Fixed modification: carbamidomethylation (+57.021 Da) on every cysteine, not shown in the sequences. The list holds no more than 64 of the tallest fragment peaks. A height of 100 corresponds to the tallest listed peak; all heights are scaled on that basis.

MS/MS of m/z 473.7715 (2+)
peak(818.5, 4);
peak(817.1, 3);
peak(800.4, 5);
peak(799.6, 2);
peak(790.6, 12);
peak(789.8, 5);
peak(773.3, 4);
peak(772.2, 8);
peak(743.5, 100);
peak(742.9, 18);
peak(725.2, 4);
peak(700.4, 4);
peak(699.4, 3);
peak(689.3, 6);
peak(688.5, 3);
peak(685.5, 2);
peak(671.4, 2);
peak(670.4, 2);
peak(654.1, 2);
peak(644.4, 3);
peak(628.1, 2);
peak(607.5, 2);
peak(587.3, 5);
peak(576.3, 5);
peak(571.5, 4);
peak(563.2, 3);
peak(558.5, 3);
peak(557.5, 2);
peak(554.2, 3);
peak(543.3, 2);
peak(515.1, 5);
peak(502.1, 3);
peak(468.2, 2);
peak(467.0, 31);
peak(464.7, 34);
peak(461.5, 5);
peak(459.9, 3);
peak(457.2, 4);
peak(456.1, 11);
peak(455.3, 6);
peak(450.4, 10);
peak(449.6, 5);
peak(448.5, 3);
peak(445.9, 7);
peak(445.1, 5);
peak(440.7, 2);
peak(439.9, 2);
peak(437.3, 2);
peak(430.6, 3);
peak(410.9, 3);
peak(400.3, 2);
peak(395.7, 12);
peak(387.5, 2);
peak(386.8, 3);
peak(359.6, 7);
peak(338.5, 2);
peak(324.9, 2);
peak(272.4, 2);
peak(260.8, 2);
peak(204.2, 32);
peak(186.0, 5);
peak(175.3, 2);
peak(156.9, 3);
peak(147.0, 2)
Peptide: GVTLRTDGK (prob. 99%)
Calculated mass: 945.5243 Da
Error: +4.3 ppm
Matched intensity: 47%
Bonds covered: 5 of 8
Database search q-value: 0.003
From protein: 2,3-bisphosphoglycerate-independent phosphoglycerate mutase (gpmI, A0A2T5IN72)
Position in protein: 473-481
Protein's organism: Trichococcus patagoniensis
Marked peaks:
peak(818.5, 4) <?>;
peak(817.1, 3) <?>;
peak(800.4, 5) <b8>;
peak(799.6, 2) <?>;
peak(790.6, 12) <y7>;
peak(789.8, 5) <?>;
peak(773.3, 4) <?>;
peak(772.2, 8) <?>;
peak(743.5, 100) <b7>;
peak(742.9, 18) <?>;
peak(725.2, 4) <?>;
peak(700.4, 4) <?>;
peak(699.4, 3) <?>;
peak(689.3, 6) <y6>;
peak(688.5, 3) <?>;
peak(685.5, 2) <?>;
peak(671.4, 2) <?>;
peak(670.4, 2) <?>;
peak(654.1, 2) <?>;
peak(644.4, 3) <?>;
peak(628.1, 2) <?>;
peak(607.5, 2) <?>;
peak(587.3, 5) <?>;
peak(576.3, 5) <y5>;
peak(571.5, 4) <?>;
peak(563.2, 3) <?>;
peak(558.5, 3) <?>;
peak(557.5, 2) <?>;
peak(554.2, 3) <?>;
peak(543.3, 2) <?>;
peak(515.1, 5) <?>;
peak(502.1, 3) <?>;
peak(468.2, 2) <?>;
peak(467.0, 31) <?>;
peak(464.7, 34) <p-H2O²⁺>;
peak(461.5, 5) <?>;
peak(459.9, 3) <?>;
peak(457.2, 4) <?>;
peak(456.1, 11) <?>;
peak(455.3, 6) <?>;
peak(450.4, 10) <?>;
peak(449.6, 5) <?>;
peak(448.5, 3) <?>;
peak(445.9, 7) <?>;
peak(445.1, 5) <?>;
peak(440.7, 2) <?>;
peak(439.9, 2) <?>;
peak(437.3, 2) <?>;
peak(430.6, 3) <?>;
peak(410.9, 3) <?>;
peak(400.3, 2) <?>;
peak(395.7, 12) <y7²⁺>;
peak(387.5, 2) <?>;
peak(386.8, 3) <?>;
peak(359.6, 7) <?>;
peak(338.5, 2) <?>;
peak(324.9, 2) <?>;
peak(272.4, 2) <?>;
peak(260.8, 2) <?>;
peak(204.2, 32) <y2>;
peak(186.0, 5) <?>;
peak(175.3, 2) <?>;
peak(156.9, 3) <?>;
peak(147.0, 2) <?>

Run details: The analysed material came from Trichococcus patagoniensis. Experimental condition: strain: DSM 18806T; material: cells; treatment: growth at 30 °C; extract: French press lysate, in-gel tryptic digest; fraction: gel slice b. The peptides come from proteins digested with trypsin. Fragment spectra were generated by CID and measured on LTQ Orbitrap. Fragment m/z values are accurate only to about 0.5.